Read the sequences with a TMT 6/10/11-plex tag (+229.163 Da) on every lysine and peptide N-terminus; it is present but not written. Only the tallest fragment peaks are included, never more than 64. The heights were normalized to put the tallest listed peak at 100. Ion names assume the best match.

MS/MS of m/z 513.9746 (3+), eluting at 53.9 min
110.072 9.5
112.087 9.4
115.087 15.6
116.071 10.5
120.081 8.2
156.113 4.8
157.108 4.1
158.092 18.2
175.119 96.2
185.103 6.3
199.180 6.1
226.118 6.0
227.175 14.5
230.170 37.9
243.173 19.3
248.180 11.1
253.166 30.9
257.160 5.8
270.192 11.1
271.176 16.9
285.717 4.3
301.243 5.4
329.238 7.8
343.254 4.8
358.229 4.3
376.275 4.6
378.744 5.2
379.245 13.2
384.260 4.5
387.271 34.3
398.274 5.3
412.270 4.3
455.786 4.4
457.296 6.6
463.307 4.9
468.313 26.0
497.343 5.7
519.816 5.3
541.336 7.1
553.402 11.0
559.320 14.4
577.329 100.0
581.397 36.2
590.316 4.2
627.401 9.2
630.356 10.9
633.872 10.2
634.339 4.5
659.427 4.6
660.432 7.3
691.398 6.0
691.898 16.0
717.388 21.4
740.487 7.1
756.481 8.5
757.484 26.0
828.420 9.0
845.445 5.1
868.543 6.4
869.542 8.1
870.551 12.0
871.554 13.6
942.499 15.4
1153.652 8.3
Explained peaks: 112.09 immonium R-NH3 | 157.11 y1-H2O | 158.09 y1-NH3 | 175.12 y1 | 226.12 internal PQ | 230.17 tag ion | 243.17 b2++ | 257.16 y2-NH3 | 270.19 internal RL | 301.24 a1 | 329.24 b1 | 387.27 y3 | 412.27 b5++ | 455.79 b6++ | 468.31 b2-NH3 | 519.82 b8++ | 559.32 y5 | 577.33 b9++ | 581.40 b3-NH3 | 630.36 y6 | 633.87 b10++ | 717.39 y7 | 828.42 y8-NH3 | 845.45 y8 | 942.50 y9 | 1153.65 b9
Possible identities:
1. VRLPQSAGDLVR (high)
Modified residues: only the fixed ones | Formula: C64[13C]4H119N20[15N]O19 | Precursor mass error: -4.9 ppm | Cleavages seen: 11 of 11 | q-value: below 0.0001 | Neutral mass: 1538.902 Da | Residues whose order the peaks leave open: none

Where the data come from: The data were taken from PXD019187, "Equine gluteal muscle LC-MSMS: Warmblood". The sample analysed here came from Equus caballus. The sample: strain: Warmblood; material: gluteus medius muscle; mixed groups: myofibrillar myopathy and control horses in one TMT10 set; extract: RIPA buffer protein extract, tryptic peptides. Enzyme used for proteolysis: trypsin. The measurements were made on Q Exactive HF.